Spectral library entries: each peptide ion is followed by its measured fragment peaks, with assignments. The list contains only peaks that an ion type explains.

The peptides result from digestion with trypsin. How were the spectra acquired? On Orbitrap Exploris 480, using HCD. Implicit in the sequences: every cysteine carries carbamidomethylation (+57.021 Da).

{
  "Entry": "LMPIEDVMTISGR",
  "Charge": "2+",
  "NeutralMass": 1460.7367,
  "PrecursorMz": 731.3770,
  "mz": [173.127, 175.118, 183.148, 197.127, 201.123, 211.143, 215.137, 217.135, 232.139, 243.132, 245.130, 302.145, 319.169, 340.184, 342.183, 344.143, 358.156, 432.253, 455.209, 533.300, 554.275, 600.303, 609.308, 664.339, 685.322, 763.406, 878.432, 989.463, 1007.474, 1120.558, 1217.612],
  "intensity": [3, 4, 97, 2, 2, 45, 3, 39, 3, 5, 12, 3, 10, 17, 4, 3, 2, 5, 23, 17, 9, 3, 33, 36, 3, 28, 37, 8, 100, 34, 61],
  "label": ["internal-IS-CO", "y1+", "internal-PI-CO", "internal-TI-H2O", "internal-IS", "internal-PI", "internal-TI", "a2+", "y2+", "internal-IE", "b2+", "y3-NH3+", "y3+", "internal-PIE", "b3+", "internal-EDV", "internal-IED", "y4+", "internal-PIED", "y5+", "internal-PIEDV", "y11-H2O++", "y11++", "y6+", "internal-PIEDVM", "y7+", "y8+", "y9-H2O+", "y9+", "y10+", "y11+"]
}
Estimated confidence: 99%

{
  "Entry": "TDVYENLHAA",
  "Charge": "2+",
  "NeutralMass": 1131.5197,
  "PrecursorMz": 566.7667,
  "mz": [110.071, 136.075, 189.086, 217.081, 263.138, 298.149, 316.150, 407.153, 494.234, 525.276, 654.317, 817.376, 916.452],
  "intensity": [65, 98, 44, 100, 35, 48, 16, 14, 10, 13, 20, 36, 13],
  "label": ["imm. H", "imm. Y", "a2+", "b2+", "y5++", "y3+", "b3+", "internal-YEN", "internal-ENLH", "y5+", "y6+", "y7+", "y8+"]
}
Estimated confidence: 99%

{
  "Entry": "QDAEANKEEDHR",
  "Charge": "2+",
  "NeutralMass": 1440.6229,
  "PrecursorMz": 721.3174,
  "mz": [175.119, 201.087, 226.082, 227.065, 243.146, 244.094, 272.126, 294.165, 298.103, 312.177, 315.129, 426.157, 427.144, 444.172, 498.181, 499.731, 556.250, 599.780, 648.782, 657.292, 685.294, 712.308, 712.806, 813.386, 927.421, 998.458, 1112.455, 1113.438, 1127.501, 1130.447],
  "intensity": [28, 8, 3, 4, 4, 15, 3, 7, 8, 100, 9, 3, 8, 5, 3, 4, 6, 6, 3, 8, 15, 14, 37, 11, 17, 18, 8, 12, 8, 7],
  "label": ["y1+", "internal-AE", "b2-H2O+", "b2-NH3+", "internal-NK", "b2+", "internal-AEA", "y2-H2O+", "b3-NH3+", "y2+", "b3+", "b4-H2O+", "b4-NH3+", "b4+", "b5-NH3+", "y8++", "y4+", "y10++", "y11-NH3++", "y11++", "y5+", "parent-H2O++", "parent-NH3++", "y6+", "y7+", "y8+", "b10-H2O+", "b10-NH3+", "y9+", "b10+"]
}
Estimated confidence: 99%